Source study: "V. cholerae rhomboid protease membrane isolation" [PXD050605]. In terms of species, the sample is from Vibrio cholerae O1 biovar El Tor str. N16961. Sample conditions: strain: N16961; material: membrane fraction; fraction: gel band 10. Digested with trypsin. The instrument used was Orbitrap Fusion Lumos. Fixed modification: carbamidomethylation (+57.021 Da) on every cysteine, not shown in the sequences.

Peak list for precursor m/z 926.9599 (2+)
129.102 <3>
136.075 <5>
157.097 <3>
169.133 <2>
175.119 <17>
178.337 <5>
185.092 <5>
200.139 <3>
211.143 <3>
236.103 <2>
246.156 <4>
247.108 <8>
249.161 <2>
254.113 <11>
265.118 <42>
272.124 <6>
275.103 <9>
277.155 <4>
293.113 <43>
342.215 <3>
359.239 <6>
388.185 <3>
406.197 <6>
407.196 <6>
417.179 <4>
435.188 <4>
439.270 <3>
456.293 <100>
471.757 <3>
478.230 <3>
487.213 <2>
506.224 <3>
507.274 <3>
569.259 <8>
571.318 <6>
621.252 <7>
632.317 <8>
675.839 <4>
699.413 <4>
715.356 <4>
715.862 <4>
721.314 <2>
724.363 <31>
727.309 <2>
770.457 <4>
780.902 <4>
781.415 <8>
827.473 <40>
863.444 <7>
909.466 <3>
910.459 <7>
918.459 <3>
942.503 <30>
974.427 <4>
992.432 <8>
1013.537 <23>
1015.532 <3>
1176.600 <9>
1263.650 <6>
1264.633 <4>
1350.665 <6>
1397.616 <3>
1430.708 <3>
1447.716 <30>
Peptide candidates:
- EYLPSSYAN[Deamidated]GAKDPIAR (confidence 0.99)
Mods: deamidation on N9 | Formula: C82H125N21O28 | Calculated monoisotopic mass: 1851.9003 Da | Share of listed intensity explained: 84% | Source protein: Aldehyde-alcohol dehydrogenase (VC_2033, Q9KQG5) | Location: 683-699 | Taxon: Vibrio cholerae
Identified fragments: 456.293 (y4), 293.113 (b2), 265.118 (a2), 827.473 (y8), 724.363 (y14^2), 1447.716 (y14), 942.503 (y9), 1013.537 (y10), 175.119 (y1), 254.113 (internal PSS-H2O), 275.103 (b2-H2O), 1176.600 (y11), 632.317 (y12^2), 621.252 (internal PSSYAN[Deamidated]), 1350.665 (y13), 359.239 (y3), 406.197 (b3), 571.318 (y5), 272.124 (internal PSS), 185.092 (internal PS), 136.075 (Y immonium), 715.862 (y14-H2O^2+i), 715.356 (y14-H2O^2), 699.413 (y6), 435.188 (internal PSSY), 675.839 (y13^2), 780.902 (y15^2), 246.156 (y2), 770.457 (y7), 277.155 (internal YL), 388.185 (b3-H2O), 439.270 (y4-NH3), 157.097 (internal PS-CO), 506.224 (internal PSSYA), 342.215 (y3-NH3), 1397.616 (b13), 200.139 (internal AK), 507.274 (y10^2), 471.757 (y9^2), 211.143 (internal LP), 1430.708 (y14-NH3), 249.161 (internal YL-CO)